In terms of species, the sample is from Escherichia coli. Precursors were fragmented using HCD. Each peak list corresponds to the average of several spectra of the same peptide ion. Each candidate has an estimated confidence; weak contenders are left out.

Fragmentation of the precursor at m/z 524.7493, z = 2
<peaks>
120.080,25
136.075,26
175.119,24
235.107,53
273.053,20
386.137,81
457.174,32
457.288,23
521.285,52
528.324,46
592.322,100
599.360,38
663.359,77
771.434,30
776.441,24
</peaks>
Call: C[Pyro-carbamidomethyl]ELAAAM[Oxidation]KR, high
Modifications: cyclised carbamidomethylation on C1 and oxidation on M7
Share of listed intensity explained: 79%
Order not shown by the fragments: C1-E2, A6-K8
Peak assignments: y5 592.32; b3 386.14; y6 663.36; y4 521.29; y5-CH4SO 528.32; y6-CH4SO 599.36; b4 457.17; y1 175.12; y7 776.44; y4-CH4SO 457.29; b2 273.05